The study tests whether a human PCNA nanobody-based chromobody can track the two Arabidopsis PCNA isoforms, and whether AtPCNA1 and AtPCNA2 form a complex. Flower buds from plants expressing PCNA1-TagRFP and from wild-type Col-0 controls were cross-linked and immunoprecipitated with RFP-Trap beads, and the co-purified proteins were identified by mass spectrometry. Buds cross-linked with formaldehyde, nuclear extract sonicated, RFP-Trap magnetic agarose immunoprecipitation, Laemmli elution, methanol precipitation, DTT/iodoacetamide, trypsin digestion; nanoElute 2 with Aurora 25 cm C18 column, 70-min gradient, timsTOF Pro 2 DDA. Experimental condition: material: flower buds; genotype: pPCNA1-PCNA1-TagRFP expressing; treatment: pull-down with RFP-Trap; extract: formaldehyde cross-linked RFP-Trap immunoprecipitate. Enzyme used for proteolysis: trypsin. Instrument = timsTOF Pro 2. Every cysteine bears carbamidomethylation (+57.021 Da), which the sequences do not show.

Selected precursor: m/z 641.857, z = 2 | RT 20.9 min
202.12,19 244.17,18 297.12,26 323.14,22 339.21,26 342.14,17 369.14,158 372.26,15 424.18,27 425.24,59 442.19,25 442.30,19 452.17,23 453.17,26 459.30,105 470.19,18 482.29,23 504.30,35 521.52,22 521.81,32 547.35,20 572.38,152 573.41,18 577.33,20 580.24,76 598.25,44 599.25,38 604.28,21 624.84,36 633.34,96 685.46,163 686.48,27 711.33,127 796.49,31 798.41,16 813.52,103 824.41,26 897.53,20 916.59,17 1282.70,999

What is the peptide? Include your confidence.
(-17.03)-QEQTQILSKPK
How sure: very high

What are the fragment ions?
1282.70 → p
685.46 → y6
369.14 → b3
572.38 → y5
711.33 → b6
459.30 → y4
813.52 → y7
633.34 → p-NH3^2
580.24 → b5-H2O
598.25 → b5
796.49 → y7-NH3
824.41 → b7
442.19 → a4
452.17 → b4-H2O
577.33 → y10-H2O^2
442.30 → int ILSK
470.19 → b4
372.26 → y3

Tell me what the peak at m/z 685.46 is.
m/z 685.46 is identified as y6, representing the last 6 residues (ILSKPK), charge 1+.